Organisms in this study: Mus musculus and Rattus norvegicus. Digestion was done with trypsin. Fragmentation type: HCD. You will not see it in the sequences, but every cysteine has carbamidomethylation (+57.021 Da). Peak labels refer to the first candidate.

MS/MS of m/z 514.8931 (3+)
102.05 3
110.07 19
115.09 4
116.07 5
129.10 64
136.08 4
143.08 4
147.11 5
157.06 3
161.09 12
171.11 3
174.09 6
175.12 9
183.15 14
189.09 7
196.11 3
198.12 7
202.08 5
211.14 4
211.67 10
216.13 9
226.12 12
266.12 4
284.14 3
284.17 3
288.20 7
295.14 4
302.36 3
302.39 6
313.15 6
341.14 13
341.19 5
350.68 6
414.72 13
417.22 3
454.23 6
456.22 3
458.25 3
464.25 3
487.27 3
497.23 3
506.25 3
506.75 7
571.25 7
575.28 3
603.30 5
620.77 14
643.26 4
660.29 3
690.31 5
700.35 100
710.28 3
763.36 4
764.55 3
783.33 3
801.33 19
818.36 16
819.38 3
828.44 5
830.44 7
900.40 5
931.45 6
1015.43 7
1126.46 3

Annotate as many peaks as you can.
102.05	immonium E
110.07	immonium H
129.10	y1-H2O
147.11	y1
161.09	a2
189.09	b2
284.17	y2
341.14	int(PQD)
341.19	y3
456.22	y4
571.25	y5
620.77	y11²⁺
643.26	b6
783.33	y7-H2O
801.33	y7
900.40	y8
1015.43	y9
1126.46	y10-NH3

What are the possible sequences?
TSNPQDVTEDDGHK
Estimated confidence: high

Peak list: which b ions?
b2 and b6.

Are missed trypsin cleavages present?
None.

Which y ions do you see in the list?
y1, y2, y3, y4, y5, y7, y8, y9 and y11.

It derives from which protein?
Predicted gene 21985 (Gm21985, Q6P6P5, Mus musculus), residues 82 to 95 (shared; other genes: 1).